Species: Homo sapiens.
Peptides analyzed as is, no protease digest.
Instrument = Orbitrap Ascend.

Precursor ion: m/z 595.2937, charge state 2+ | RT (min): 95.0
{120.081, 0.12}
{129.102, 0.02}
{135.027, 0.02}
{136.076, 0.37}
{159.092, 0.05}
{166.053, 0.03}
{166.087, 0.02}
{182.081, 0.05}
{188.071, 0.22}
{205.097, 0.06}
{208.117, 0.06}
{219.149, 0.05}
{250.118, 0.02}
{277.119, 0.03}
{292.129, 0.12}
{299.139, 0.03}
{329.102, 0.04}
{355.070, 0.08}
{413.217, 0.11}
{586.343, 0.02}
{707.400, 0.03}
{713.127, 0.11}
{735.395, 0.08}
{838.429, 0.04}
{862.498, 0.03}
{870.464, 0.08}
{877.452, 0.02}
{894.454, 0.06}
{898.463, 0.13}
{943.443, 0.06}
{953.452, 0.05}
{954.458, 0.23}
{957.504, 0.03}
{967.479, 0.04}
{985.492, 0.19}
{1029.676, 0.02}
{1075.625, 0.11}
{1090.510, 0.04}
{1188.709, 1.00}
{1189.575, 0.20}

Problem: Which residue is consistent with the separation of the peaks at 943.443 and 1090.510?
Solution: Delta = 147.067; match: phenylalanine (F) (residue mass 147.068).

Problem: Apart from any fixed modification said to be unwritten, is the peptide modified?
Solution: No, there is none to report.

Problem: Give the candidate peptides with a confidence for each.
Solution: VFNRAFYSW
Match confidence: secure
Lower-ranked matches: none found

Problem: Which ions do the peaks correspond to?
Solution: 136.076 [Imm-Y] | 1189.575 [parent] | 985.492 [b8] | 898.463 [b7] | 120.081 [Imm-F] | 292.129 [y2] | 870.464 [a7] | 735.395 [b6] | 205.097 [y1] | 943.443 [y7] | 219.149 [a2] | 159.092 [Imm-W] | 1090.510 [y8] | 967.479 [b8-H2O] | 707.400 [a6]

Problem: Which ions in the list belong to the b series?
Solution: b6, b7 and b8.

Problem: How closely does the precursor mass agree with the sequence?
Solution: Taking 595.2931 as the calculated m/z, the error equals +1.0 ppm.

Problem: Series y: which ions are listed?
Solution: y1, y2, y7 and y8.

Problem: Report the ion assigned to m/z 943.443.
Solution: At m/z 943.443: y7, corresponding to the last 7 residues (NRAFYSW), charge 1+.